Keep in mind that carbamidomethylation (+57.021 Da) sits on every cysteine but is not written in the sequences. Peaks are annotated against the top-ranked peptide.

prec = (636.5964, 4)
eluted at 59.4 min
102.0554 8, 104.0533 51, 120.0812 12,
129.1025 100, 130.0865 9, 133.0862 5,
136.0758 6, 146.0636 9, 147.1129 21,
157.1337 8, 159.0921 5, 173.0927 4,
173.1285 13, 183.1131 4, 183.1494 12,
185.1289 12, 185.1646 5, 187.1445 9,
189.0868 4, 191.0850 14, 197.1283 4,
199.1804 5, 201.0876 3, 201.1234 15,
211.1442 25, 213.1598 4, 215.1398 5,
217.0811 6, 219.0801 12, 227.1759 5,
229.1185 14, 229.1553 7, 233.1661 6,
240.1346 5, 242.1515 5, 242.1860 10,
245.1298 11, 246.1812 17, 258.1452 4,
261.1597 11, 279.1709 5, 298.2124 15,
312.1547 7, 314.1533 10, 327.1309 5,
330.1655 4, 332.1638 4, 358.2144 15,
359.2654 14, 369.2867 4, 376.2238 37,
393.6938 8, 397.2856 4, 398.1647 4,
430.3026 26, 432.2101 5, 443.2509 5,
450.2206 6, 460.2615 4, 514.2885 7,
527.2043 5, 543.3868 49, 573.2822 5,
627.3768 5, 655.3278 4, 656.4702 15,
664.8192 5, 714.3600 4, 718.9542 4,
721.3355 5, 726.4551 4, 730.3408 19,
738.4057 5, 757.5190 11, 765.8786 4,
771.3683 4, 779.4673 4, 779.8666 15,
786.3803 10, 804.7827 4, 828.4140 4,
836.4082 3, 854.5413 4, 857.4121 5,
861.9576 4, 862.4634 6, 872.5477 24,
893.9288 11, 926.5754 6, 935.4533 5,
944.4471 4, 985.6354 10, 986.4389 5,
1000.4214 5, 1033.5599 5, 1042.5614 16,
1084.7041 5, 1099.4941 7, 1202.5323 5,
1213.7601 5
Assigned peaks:
- y1, 147.1129
- y2, 246.1812
- y3, 359.2654
- y4, 430.3026
- y5, 543.3868
- y6, 656.4702
- y7, 757.5190
- y8, 872.5477
- y9, 985.6354
- y10, 1084.7041
- y14^2+, 779.4673
- y19^2+, 1042.5614
- y22^3+, 804.7827
- b2, 219.0801
- b3, 332.1638
- b4, 460.2615
- b7, 786.3803
- b7^2+, 393.6938
- b8, 857.4121
- b11, 1202.5323
- b13^2+, 730.3408
- b14^2+, 779.8666
- b15^2+, 836.4082
- b16^2+, 893.9288
- b17^2+, 944.4471
- y1-H2O, 129.1025
- y1-NH3, 130.0865
- y2-NH3, 229.1553
- y8-H2O, 854.5413
- y19-H2O^2+, 1033.5599
- b3-H2O, 314.1533
- b13-H2O^2+, 721.3355
- b14-NH3^2+, 771.3683
- b17-H2O^2+, 935.4533
- a2, 191.0850
- internal LA-CO, 157.1337
- internal AE-CO, 173.0927
- internal SL-CO, 173.1285
- internal SL-H2O, 183.1131
- internal LA, 185.1289
- internal VI-CO, 185.1646
- internal TI-CO, 187.1445
- internal ES-CO, 189.0868
- internal TI-H2O, 197.1283
- internal IL-CO, 199.1804
- internal AE, 201.0876
- internal SL, 201.1234
- internal VI, 213.1598
- internal TI, 215.1398
- internal ES, 217.0811
- internal IL, 227.1759
- internal EV, 229.1185
- internal EK-H2O, 240.1346
- internal LK, 242.1860
- internal EK, 258.1452
- internal ILA, 298.2124
- internal IDT-H2O, 312.1547
- internal PND, 327.1309
- internal IDT, 330.1655
- internal PNDA, 398.1647
- internal IDTI, 443.2509
- E immonium, 102.0554
- M immonium, 104.0533
Possible peptides:
1. MSLKPNDAESEKEVIDTILALVK (secure, 99%)
Mods: none | Mass error: +0.0 ppm | Bonds covered: 18 of 22 | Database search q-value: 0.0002 | Protein's organism: Saccharomyces cerevisiae | Neutral mass: 2542.356 Da | Termini: one end was not made by the enzyme | Residues whose order the peaks leave open: P5-D7, S10-E11, K12-E13

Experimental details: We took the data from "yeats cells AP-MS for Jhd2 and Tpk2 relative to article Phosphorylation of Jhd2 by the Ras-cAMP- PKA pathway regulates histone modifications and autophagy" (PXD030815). The sample was prepared from Saccharomyces cerevisiae. The sample: material: affinity-purified protein complexes from cell lysate; medium: YPD rich medium; time: grown to OD600 1.0; extract: anti-FLAG or IgG bead affinity purification, on-bead trypsin digest. Digestion enzyme: trypsin. The peptide ions were fragmented by HCD; the mass spectrometer was Q Exactive HF.